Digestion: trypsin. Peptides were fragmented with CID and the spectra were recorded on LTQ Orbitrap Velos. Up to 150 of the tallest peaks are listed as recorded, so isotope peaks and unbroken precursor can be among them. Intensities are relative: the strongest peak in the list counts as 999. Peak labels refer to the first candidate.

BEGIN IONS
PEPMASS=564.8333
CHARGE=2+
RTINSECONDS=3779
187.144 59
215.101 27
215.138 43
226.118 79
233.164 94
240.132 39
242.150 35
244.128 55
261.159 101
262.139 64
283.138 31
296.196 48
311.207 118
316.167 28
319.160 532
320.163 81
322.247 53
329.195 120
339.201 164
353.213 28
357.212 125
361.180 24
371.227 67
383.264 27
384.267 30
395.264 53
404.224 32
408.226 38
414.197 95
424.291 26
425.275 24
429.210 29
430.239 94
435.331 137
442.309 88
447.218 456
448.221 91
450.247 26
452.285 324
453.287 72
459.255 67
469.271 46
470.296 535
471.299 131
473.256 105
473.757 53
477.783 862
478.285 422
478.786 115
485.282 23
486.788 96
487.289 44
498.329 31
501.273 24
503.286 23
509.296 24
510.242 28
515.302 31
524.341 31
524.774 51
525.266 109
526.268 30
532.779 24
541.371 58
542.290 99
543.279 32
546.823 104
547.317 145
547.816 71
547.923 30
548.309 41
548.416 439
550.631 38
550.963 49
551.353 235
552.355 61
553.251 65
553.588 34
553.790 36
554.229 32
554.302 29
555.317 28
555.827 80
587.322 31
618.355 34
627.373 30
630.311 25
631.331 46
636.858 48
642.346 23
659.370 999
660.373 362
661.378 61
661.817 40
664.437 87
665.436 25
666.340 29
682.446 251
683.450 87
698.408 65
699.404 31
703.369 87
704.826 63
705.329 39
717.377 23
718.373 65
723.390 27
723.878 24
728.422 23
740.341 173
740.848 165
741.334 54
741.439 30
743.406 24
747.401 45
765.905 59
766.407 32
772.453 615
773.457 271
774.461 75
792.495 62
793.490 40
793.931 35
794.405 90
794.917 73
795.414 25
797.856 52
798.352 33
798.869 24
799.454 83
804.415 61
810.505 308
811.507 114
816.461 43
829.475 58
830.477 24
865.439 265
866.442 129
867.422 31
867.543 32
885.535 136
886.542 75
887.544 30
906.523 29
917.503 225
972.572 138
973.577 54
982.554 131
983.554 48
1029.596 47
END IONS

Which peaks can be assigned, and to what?
m/z 262.14: y2 +DK
m/z 319.16: y3 +G
m/z 447.22: y4 +Q
m/z 659.37: y6 +VL
m/z 772.45: y7 +L
m/z 885.54: y8 +L
m/z 972.57: y9 +S
m/z 486.79: y9++
m/z 1029.60: y10 +G
m/z 515.30: y10++
m/z 244.13: b3 +VGS
m/z 357.21: b4 +L
m/z 470.30: b5 +L
m/z 682.45: b7 +VL
m/z 810.51: b8 +Q
m/z 982.55: b10 +GD
m/z 429.21: y4-H2O
m/z 542.29: y5-H2O
m/z 543.28: y5-NH3
m/z 642.35: y6-NH3
m/z 477.78: y9-H2O++
m/z 226.12: b3-H2O
m/z 339.20: b4-H2O
m/z 452.29: b5-H2O
m/z 551.35: b6-H2O
m/z 664.44: b7-H2O
m/z 792.50: b8-H2O
m/z 555.83: precursor-H2O++
m/z 242.15: int(LQ)
m/z 371.23: int(GSLL)
m/z 414.20: int(LQGD)
m/z 320.16: y3 isotope
m/z 448.22: y4 isotope
m/z 453.29: b5-H2O isotope
m/z 471.30: b5 isotope
m/z 478.29: y9-H2O++ isotope
m/z 478.79: y9-H2O++ 2nd isotope
m/z 487.29: y9++ isotope
m/z 552.36: b6-H2O isotope
m/z 660.37: y6 isotope
m/z 661.38: y6 2nd isotope
m/z 665.44: b7-H2O isotope
m/z 683.45: b7 isotope
m/z 773.46: y7 isotope
m/z 774.46: y7 2nd isotope
m/z 811.51: b8 isotope
m/z 886.54: y8 isotope
m/z 887.54: y8 2nd isotope
m/z 973.58: y9 isotope
m/z 983.55: b10 isotope

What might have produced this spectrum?
VGSLLVLQGDK, 99%